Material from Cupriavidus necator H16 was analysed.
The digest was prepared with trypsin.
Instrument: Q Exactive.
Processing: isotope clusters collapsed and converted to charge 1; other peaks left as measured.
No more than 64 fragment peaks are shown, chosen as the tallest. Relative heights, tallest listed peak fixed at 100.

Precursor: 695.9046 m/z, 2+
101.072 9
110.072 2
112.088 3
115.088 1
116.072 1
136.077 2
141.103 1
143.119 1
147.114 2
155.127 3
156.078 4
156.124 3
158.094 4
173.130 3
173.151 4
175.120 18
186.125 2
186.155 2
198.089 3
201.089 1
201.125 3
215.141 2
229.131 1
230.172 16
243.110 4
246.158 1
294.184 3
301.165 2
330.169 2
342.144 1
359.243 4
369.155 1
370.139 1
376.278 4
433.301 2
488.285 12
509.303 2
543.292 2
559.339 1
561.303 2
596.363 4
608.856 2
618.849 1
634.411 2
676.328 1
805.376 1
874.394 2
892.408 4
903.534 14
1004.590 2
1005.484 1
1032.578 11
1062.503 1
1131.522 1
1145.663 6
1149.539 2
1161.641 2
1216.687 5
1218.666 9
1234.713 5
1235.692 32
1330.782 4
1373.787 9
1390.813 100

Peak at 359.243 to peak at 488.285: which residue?
Gap of 129.042 observed, consistent with residue mass 129.043 for glutamate (E).

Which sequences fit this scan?
[+229.1629]-K[+229.1629]NSDELAR (confidence 98%)

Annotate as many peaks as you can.
Imm-R-17 112.088, y1-17 158.094, y1 175.120, y2-17 229.131, intact tag 230.172, y2 246.158, y3 359.243, y4 488.285, b7^2 608.856, b4 903.534, a5 1004.590, b5 1032.578, b6 1145.663, precursor 1390.813

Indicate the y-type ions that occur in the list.
y1, y2, y3 and y4.